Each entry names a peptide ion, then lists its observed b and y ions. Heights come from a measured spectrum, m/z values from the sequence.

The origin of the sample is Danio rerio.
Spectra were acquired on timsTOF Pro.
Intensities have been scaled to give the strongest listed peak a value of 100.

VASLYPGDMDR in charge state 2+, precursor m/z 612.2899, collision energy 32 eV
-----
{371.2289, 48} (b4)
{421.1864, 49} (y3)
{534.2922, 11} (b5)
{536.2133, 34} (y4)
{593.2348, 31} (y5)
{690.2875, 100} (y6)
{853.3509, 58} (y7)
{966.4349, 26} (y8)
{1053.4669, 40} (y9)
{1124.5040, 41} (y10)
-----

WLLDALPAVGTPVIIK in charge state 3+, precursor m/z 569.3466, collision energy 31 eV
-----
{260.1969, 33} (y2)
{285.2047, 57} (y5^2)
{300.1707, 71} (b2)
{373.2809, 100} (y3)
{413.2547, 51} (b3)
{497.8184, 97} (y10^2)
{528.2817, 38} (b4)
{569.4021, 57} (y5)
{599.3188, 52} (b5)
{670.4498, 71} (y6)
{712.4028, 16} (b6)
{727.4713, 58} (y7)
{826.5397, 65} (y8)
{897.5768, 62} (y9)
{994.6295, 13} (y10)
-----

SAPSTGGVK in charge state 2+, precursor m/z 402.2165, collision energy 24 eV
-----
{246.1812, 23} (y2)
{303.2027, 34} (y3)
{343.1612, 10} (b4)
{360.2242, 28} (y4)
{461.2718, 12} (y5)
{548.3038, 100} (y6)
{645.3566, 43} (y7)
-----

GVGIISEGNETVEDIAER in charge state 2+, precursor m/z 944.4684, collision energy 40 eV
-----
{304.1616, 53} (y2)
{327.2027, 87} (b4)
{375.1987, 100} (y3)
{440.2867, 73} (b5)
{603.3097, 35} (y5)
{656.3614, 37} (b7)
{732.3522, 38} (y6)
{831.4207, 43} (y7)
{932.4683, 20} (y8)
{956.4683, 20} (b10)
{1232.5753, 65} (y11)
{1361.6179, 35} (y12)
{1448.6499, 45} (y13)
-----

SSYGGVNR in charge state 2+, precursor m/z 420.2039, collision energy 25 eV
-----
{289.1619, 5} (y2)
{338.1347, 3} (b3)
{388.2303, 3} (y3)
{395.1561, 2} (b4)
{445.2518, 18} (y4)
{502.2732, 100} (y5)
{665.3365, 24} (y6)
{752.3686, 7} (y7)
-----

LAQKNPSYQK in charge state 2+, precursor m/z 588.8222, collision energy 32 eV
-----
{275.1714, 16} (y2)
{313.1870, 32} (b3)
{438.2347, 23} (y3)
{441.2820, 34} (b4)
{525.2667, 21} (y4)
{555.3250, 53} (b5)
{622.3195, 49} (y5)
{652.3777, 7} (b6)
{736.3624, 100} (y6)
{739.4097, 22} (b7)
{864.4574, 39} (y7)
{902.4730, 9} (b8)
{992.5160, 15} (y8)
{1030.5316, 36} (b9)
{1063.5531, 28} (y9)
-----

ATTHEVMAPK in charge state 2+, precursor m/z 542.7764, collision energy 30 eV
-----
{244.1656, 35} (y2)
{315.2027, 43} (y3)
{411.1987, 35} (b4)
{446.2432, 31} (y4)
{540.2413, 100} (b5)
{545.3116, 64} (y5)
{639.3097, 75} (b6)
{674.3542, 97} (y6)
{770.3502, 42} (b7)
{811.4131, 34} (y7)
{841.3873, 29} (b8)
{912.4608, 36} (y8)
{1013.5084, 18} (y9)
-----

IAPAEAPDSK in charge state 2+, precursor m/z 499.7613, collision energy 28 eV
-----
{234.1448, 35} (y2)
{349.1718, 33} (y3)
{446.2245, 100} (y4)
{482.2609, 3} (b5)
{517.2617, 65} (y5)
{553.2980, 7} (b6)
{646.3043, 58} (y6)
{717.3414, 83} (y7)
{814.3941, 35} (y8)
{885.4312, 8} (y9)
-----